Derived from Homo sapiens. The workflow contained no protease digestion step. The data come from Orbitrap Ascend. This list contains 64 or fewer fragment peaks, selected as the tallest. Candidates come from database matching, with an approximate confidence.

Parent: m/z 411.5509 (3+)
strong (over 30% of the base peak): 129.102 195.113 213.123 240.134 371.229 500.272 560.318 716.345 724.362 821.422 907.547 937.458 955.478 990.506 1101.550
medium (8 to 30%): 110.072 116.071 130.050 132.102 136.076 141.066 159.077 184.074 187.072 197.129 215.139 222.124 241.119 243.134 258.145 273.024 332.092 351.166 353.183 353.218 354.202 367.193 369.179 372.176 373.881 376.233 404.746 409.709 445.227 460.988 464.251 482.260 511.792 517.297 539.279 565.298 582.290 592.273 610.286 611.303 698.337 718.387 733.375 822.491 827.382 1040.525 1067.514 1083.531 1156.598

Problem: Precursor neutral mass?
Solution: 1231.631 Da, where the mass equals 3 times (m/z − 1.00728).

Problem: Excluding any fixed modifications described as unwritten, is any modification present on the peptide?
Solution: No, none.

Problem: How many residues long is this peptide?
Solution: 10 residues long.

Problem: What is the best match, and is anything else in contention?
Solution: KELESEKEQL
Chance of being right: 99%
Runners-up: nothing close

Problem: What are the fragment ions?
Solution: {"y1": 132.102, "b2-H2O": 240.134, "b2-NH3": 241.119, "y2-NH3": 243.134, "b2": 258.145, "b3-H2O": 353.218, "b3-NH3": 354.202, "y6++": 367.193, "b3": 371.229, "y3-NH3": 372.176, "b4-H2O": 482.260, "b4": 500.272, "y4": 517.297, "b6-H2O": 698.337, "b6": 716.345, "y6": 733.375, "b8-H2O": 955.478, "b9-H2O": 1083.531, "b9": 1101.550}

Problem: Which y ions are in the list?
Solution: y1, y4 and y6.

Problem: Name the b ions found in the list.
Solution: b2, b3, b4, b6 and b9.